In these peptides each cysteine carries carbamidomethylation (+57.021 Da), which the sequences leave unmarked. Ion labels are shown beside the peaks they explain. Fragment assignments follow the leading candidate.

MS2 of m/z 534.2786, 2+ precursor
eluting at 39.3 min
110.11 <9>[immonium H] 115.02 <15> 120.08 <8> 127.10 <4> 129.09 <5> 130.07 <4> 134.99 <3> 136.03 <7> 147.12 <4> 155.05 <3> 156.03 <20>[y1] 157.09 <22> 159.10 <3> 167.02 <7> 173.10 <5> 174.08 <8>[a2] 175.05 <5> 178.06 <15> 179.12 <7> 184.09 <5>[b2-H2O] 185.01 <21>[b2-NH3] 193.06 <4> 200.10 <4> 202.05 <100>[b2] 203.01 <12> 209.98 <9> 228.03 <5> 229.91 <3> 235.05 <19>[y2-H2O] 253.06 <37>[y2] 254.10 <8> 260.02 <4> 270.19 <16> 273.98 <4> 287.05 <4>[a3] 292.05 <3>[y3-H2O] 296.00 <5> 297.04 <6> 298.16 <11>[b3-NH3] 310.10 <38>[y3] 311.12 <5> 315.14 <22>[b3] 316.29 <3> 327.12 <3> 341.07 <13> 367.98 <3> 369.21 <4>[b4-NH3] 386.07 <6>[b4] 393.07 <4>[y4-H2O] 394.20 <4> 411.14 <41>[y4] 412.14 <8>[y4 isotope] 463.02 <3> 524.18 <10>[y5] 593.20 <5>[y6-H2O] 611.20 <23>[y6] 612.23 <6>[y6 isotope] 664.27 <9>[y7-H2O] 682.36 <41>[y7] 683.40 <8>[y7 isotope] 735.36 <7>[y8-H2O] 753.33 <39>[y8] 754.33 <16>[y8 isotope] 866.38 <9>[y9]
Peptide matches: {"SNLAASLTGPH": "high"}
Mods: none
Formula: C45H74N14O16
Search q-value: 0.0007
Precursor neutral mass: 1066.543 Da
Termini: one end was not made by the enzyme

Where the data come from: Proteins were digested with trypsin. The peptide ions were fragmented by HCD. Fragments were measured at unit resolution, so match them within 0.5 m/z.